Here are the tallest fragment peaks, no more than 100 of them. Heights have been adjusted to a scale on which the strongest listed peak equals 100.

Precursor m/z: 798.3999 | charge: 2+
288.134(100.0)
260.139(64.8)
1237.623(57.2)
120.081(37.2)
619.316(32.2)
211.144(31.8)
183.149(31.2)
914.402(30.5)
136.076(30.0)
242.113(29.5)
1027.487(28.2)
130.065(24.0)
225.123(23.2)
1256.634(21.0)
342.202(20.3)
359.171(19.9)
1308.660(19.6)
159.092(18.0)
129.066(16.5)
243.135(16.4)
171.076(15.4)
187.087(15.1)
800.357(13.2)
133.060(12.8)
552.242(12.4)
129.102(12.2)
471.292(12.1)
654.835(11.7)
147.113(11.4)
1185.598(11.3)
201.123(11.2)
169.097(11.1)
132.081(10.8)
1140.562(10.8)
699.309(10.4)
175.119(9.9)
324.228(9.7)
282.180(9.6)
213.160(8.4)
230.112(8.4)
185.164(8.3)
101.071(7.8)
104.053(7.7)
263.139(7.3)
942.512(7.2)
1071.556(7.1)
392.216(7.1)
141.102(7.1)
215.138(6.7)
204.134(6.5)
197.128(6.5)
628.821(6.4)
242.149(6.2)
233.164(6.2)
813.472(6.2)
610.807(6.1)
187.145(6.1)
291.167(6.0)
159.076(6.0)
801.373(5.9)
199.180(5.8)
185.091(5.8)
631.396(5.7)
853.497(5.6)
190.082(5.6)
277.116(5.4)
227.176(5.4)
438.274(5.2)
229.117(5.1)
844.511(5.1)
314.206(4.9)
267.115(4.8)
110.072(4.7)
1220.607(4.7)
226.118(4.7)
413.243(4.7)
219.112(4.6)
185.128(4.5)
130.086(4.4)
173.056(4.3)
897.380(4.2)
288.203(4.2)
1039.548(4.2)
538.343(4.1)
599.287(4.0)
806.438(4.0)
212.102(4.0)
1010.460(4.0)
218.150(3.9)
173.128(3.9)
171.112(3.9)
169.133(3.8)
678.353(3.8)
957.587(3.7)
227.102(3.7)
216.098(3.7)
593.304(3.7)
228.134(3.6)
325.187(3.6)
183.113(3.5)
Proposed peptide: TWAPLLNTFC[Carbamidomethyl]TSGK
Estimated probability: 0.99
Elemental formula: C72H110N18O21S; Calculated mass: 1594.7814 Da; Matched intensity: 55%; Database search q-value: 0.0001; Order taken from the database: T1-W2
Ions assigned: 120.08 [imm. F]; 129.10 [y1-H2O]; 130.09 [y1-NH3]; 141.10 [int(AP-CO)]; 147.11 [y1]; 159.09 [imm. W]; 169.10 [int(AP)]; 183.15 [int(PL-CO)]; 199.18 [int(LL-CO)]; 204.13 [y2]; 211.14 [int(PL)]; 216.10 [int(NT)]; 227.18 [int(LL)]; 228.13 [int(LN)]; 260.14 [a2]; 282.18 [int(APL)]; 288.13 [b2]; 291.17 [y3]; 324.23 [int(PLL)]; 359.17 [b3]; 392.22 [y4]; 438.27 [int(PLLN)]; 552.24 [y5]; 610.81 [y11-NH3^2]; 619.32 [y11^2]; 654.84 [y12^2]; 699.31 [y6]; 800.36 [y7]; 897.38 [y8-NH3]; 914.40 [y8]; 1010.46 [y9-NH3]; 1027.49 [y9]; 1140.56 [y10]; 1220.61 [y11-NH3]; 1237.62 [y11]; 1308.66 [y12]

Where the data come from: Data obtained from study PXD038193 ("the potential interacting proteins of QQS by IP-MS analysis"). The sample was obtained from Arabidopsis thaliana. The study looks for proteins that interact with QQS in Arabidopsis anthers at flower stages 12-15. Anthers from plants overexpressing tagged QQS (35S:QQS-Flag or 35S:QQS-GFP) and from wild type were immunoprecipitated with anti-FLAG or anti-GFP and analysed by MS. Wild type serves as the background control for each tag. Sample details: material: anthers; time: flower stage 12-15; genotype: QQS overexpression (35S:QQS-Flag); extract: anti-FLAG immunoprecipitation. Proteins were cut into peptides with trypsin. Instrument: LTQ (fragmentation by HCD).